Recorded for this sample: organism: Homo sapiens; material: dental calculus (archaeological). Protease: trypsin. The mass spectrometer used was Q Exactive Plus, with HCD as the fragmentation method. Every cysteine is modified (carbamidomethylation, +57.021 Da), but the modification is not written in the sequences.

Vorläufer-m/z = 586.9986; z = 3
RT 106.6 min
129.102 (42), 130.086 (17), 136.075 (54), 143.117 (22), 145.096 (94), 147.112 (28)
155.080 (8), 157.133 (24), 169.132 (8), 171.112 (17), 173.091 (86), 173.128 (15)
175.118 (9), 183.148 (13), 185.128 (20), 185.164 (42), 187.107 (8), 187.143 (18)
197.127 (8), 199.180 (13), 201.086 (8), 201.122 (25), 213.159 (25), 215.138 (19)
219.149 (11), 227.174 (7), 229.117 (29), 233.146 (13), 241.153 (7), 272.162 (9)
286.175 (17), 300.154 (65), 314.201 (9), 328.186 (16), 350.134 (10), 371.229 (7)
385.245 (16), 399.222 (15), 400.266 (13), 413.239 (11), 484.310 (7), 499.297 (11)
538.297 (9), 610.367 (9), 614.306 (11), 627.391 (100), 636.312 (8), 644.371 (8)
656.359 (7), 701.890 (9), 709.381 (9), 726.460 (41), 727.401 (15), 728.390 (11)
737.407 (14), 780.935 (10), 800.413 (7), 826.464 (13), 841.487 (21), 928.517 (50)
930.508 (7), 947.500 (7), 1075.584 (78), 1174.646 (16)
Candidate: TALADLVFSDVPGRVAK
Confidence: near certain, 99%
Formula: C79H131N21O24
Calculated mass: 1757.9676 Da
Matched intensity: 73%
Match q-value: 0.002
Measured neutral mass: 1757.974 Da
Peptide ends: one end was not made by the enzyme
Annotation: 147.11 [y1], 627.39 [y6], 314.20 [y6 2+], 726.46 [y7], 841.49 [y8], 928.52 [y9], 1075.58 [y10], 538.30 [y10 2+], 1174.65 [y11], 644.37 [y12 2+], 701.89 [y13 2+], 737.41 [y14 2+], 173.09 [b2], 286.18 [b3], 129.10 [y1-H2O], 130.09 [y1-NH3], 201.12 [y2-NH3], 610.37 [y6-NH3], 155.08 [b2-H2O], 145.10 [a2], 143.12 [int. VA-CO], 157.13 [int. AL-CO], 169.13 [int. VP-CO], 171.11 [int. VA], 185.13 [int. AL], 185.16 [int. LV-CO], 197.13 [int. VP], 213.16 [int. LV], 229.12 [int. DL], 300.15 [int. LAD], 328.19 [int. DLV], 350.13 [int. FSD], 399.22 [int. ADLV], 413.24 [int. LADL]